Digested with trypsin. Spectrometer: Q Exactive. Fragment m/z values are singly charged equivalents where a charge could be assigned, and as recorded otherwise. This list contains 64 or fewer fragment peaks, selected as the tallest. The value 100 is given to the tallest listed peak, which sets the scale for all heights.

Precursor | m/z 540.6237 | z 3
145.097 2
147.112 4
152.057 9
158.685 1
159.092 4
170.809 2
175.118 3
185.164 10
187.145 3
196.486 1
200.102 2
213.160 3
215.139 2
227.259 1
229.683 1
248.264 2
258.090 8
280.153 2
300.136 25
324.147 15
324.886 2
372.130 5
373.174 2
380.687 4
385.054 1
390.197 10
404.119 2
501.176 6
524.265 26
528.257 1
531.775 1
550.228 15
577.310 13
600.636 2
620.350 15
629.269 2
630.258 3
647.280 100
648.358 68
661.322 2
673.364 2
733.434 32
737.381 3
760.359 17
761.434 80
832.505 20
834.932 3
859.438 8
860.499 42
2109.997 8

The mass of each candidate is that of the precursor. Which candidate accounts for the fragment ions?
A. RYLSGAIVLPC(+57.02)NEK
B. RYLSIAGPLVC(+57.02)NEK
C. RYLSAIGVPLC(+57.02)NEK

A, RYLSGAIVLPC(+57.02)NEK. The matched b and y ions number 13 for A, 6 for B and 9 for C.

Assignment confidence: confident, 99%
Marked peaks: 147.11 (y1), 185.16 (internal IV-CO), 213.16 (internal IV), 258.09 (internal PC(+57.02)), 280.15 (b5-H2O^2), 324.15 (y5^2), 373.17 (y3-NH3), 380.69 (y6^2), 390.20 (y3), 501.18 (internal PC(+57.02)NE), 550.23 (y4), 577.31 (b5), 620.35 (a6), 629.27 (y5-H2O), 630.26 (y5-NH3), 647.28 (y5), 648.36 (b6), 733.43 (a7), 737.38 (b13^2), 760.36 (y6), 761.43 (b7), 832.51 (a8), 859.44 (y7), 860.50 (b8)